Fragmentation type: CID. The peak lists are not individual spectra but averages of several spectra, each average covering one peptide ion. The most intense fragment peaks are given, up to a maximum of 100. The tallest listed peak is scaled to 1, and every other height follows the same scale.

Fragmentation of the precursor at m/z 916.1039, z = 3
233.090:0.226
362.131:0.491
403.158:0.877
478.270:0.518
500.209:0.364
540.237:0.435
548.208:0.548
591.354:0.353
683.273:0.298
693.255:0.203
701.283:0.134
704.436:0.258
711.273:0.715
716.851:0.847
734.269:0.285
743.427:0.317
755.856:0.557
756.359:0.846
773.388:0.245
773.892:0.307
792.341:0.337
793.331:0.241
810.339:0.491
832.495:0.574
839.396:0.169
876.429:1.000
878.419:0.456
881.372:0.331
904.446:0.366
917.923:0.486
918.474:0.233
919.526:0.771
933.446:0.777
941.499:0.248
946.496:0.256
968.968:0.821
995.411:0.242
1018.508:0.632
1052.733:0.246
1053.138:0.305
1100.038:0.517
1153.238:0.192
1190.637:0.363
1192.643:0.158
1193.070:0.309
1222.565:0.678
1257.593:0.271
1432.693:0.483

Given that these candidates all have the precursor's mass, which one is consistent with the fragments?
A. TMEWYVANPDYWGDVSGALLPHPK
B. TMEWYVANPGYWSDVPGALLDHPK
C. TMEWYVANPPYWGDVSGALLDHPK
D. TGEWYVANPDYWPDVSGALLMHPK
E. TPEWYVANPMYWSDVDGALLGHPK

A
Ion matches (b and y): 20 for A, 14 for B, 14 for C, 0 for D and 0 for E.

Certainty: very strong
Annotation: y16++ = 876.429 | y18++ = 968.968 | y17++ = 933.446 | y9 = 919.526 | b5 = 711.273 | y19++ = 1018.508 | y8 = 832.495 | b4 = 548.208 | y4 = 478.270 | y20++ = 1100.038 | b3 = 362.131 | b6 = 810.339 | y12 = 1190.637 | y5 = 591.354 | b7 = 881.372 | y21++ = 1193.070 | a5 = 683.273 | int. PDYWGD = 734.269 | y22++ = 1257.593 | y6 = 704.436 | b8 = 995.411 | b2 = 233.090 | b5-H2O = 693.255